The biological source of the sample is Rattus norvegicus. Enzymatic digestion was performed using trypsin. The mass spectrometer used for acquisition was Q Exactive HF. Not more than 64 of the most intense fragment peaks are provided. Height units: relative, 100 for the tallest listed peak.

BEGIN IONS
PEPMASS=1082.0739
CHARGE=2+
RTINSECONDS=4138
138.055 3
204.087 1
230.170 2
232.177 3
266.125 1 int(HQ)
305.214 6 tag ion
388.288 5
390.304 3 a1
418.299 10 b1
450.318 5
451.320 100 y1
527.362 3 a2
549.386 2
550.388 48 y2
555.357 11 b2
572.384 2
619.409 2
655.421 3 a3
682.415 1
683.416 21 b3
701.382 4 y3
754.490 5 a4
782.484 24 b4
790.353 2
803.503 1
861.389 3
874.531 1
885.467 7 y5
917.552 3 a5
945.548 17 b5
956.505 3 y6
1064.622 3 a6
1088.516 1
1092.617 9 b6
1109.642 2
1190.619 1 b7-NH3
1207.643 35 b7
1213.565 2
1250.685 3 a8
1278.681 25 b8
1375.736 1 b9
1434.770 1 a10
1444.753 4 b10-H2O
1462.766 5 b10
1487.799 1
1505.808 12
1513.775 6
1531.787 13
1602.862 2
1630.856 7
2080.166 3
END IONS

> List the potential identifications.
(+304.21)-LHQVYFDAPSC(+47.98)VK(+304.21)
Certainty: highly likely

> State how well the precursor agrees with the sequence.
By calculation the m/z is 1082.0736, which means an error of +0.2 ppm.

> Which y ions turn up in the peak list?
y1, y2, y3, y5 and y6.

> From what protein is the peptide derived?
Synaptophysin (Syp, P07825), residues 71 to 83.